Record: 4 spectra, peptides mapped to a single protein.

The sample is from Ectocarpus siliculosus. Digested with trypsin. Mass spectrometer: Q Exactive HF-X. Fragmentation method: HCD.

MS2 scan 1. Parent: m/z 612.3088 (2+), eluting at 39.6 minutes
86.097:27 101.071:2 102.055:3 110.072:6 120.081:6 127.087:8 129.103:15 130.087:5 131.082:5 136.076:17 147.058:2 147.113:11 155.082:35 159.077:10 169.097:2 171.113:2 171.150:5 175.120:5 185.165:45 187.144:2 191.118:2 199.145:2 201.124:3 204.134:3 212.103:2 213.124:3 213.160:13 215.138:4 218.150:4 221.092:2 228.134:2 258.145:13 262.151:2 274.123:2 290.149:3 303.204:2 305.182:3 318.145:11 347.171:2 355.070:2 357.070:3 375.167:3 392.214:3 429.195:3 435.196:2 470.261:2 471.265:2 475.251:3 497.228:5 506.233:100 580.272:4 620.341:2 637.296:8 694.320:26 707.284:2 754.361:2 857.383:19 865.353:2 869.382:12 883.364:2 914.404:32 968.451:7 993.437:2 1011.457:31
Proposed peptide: VIPGYGGGMSSAK
Match probability: 99%
Fragment assignments:
  147.113 y1
  218.150 y2
  305.182 y3
  392.214 y4
  580.272 y6
  637.296 y7
  694.320 y8
  857.383 y9
  429.195 y9 2+
  914.404 y10
  1011.457 y11
  506.233 y11 2+
  213.160 b2
  129.103 y1-H2O
  130.087 y1-NH3
  201.124 y2-NH3
  497.228 y11-H2O 2+
  185.165 a2
  127.087 int(PG-CO)
  131.082 int(SA-CO)
  155.082 int(PG)
  159.077 int(SA)
  221.092 int(GY)
  318.145 int(PGY)
  375.167 int(PGYG)
  86.097 imm(L/I)
  136.076 imm(Y)

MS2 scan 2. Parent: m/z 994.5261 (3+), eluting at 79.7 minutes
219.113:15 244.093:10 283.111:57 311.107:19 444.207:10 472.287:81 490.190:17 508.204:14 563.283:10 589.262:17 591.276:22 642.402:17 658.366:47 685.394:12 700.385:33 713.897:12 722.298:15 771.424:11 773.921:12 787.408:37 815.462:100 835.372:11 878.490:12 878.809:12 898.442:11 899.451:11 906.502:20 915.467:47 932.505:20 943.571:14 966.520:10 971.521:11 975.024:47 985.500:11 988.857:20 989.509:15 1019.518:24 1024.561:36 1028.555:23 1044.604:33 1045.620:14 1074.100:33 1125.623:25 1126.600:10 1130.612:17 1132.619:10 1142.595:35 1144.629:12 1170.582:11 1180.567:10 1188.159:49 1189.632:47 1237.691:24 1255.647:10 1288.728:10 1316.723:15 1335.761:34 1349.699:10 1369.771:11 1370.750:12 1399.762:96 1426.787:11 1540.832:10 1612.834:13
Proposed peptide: ADYGTVDIVVHSLANGPEVTKPLLETSR
Match probability: 99%
Fragment assignments:
  815.462 y7
  943.571 y8
  472.287 y8 2+
  1044.604 y9
  1369.771 y12
  685.394 y12 2+
  1426.787 y13
  713.897 y13 2+
  1540.832 y14
  906.502 y17 2+
  975.024 y18 2+
  1024.561 y19 2+
  1074.100 y20 2+
  1188.159 y22 2+
  1237.691 y23 2+
  1316.723 y25 2+
  932.505 y26 3+
  508.204 b5
  722.298 b7
  835.372 b8
  1170.582 b11
  700.385 y6-H2O
  966.520 y18-NH3 2+
  490.190 b5-H2O
  589.262 b6-H2O
  988.857 precursor-NH3 3+

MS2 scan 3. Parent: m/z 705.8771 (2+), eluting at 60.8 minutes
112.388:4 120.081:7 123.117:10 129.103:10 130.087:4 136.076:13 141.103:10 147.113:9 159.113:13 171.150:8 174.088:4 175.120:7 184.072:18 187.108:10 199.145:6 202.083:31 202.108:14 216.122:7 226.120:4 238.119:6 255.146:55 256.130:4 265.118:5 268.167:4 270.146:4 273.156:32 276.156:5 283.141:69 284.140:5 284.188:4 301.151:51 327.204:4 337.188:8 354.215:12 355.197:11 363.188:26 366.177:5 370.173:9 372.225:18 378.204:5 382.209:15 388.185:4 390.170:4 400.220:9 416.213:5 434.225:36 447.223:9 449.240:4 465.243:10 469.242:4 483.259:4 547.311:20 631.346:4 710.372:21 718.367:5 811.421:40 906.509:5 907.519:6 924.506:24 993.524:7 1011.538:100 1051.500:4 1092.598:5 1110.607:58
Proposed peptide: GGSVVSLTYIASEK
Match probability: 99%
Fragment assignments:
  147.113 y1
  276.156 y2
  363.188 y3
  434.225 y4
  547.311 y5
  710.372 y6
  811.421 y7
  924.506 y8
  1011.538 y9
  1110.607 y10
  202.083 b3
  301.151 b4
  400.220 b5
  129.103 y1-H2O
  130.087 y1-NH3
  416.213 y4-H2O
  993.524 y9-H2O
  1092.598 y10-H2O
  184.072 b3-H2O
  283.141 b4-H2O
  382.209 b5-H2O
  469.242 b6-H2O
  174.088 a3
  273.156 a4
  372.225 a5
  159.113 int(SV-CO)
  171.150 int(VV-CO)
  187.108 int(SV)
  199.145 int(VV)
  265.118 int(TY)
  378.204 int(LTY)
  449.240 int(TYIA)
  136.076 imm(Y)

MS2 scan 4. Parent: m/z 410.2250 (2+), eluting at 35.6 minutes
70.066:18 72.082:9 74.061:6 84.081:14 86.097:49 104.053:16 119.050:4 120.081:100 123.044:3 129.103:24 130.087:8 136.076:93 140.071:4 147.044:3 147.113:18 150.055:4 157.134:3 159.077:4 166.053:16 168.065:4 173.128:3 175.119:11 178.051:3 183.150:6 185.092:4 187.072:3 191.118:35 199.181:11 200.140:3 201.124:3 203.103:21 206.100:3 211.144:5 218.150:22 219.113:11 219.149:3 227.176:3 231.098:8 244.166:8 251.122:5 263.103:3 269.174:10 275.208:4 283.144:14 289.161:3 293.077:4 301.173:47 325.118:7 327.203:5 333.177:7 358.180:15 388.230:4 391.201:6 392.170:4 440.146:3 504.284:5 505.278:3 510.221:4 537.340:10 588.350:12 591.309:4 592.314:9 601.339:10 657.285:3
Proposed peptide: FAPIM(+15.99)PK
Match probability: 99%
Fragment assignments:
  147.113 y1
  244.166 y2
  391.201 y3
  504.284 y4
  601.339 y5
  301.173 y5 2+
  219.113 b2
  129.103 y1-H2O
  130.087 y1-NH3
  327.203 y3-CH4SO
  537.340 y5-CH4SO
  269.174 y5-CH4SO 2+
  191.118 a2
  183.150 int(PI-CO)
  211.144 int(PI)
  358.180 int(PIM(+15.99))
  70.066 imm(P)
  84.081 imm(K-NH3)
  86.097 imm(L/I)
  104.053 imm(M)
  120.081 imm(F)

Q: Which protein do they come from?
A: Enoyl-(Acyl carrier protein) reductase (Esi_0036_0144, D8LLF7).

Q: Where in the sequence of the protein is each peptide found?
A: ADYGTVDIVVHSLANGPEVTKPLLETSR (170-197), FAPIMPK (218-224), GGSVVSLTYIASEK (225-238), VIPGYGGGMSSAK (239-251).

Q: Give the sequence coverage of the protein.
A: The coverage comes to 62 of 362 residues, or 17%.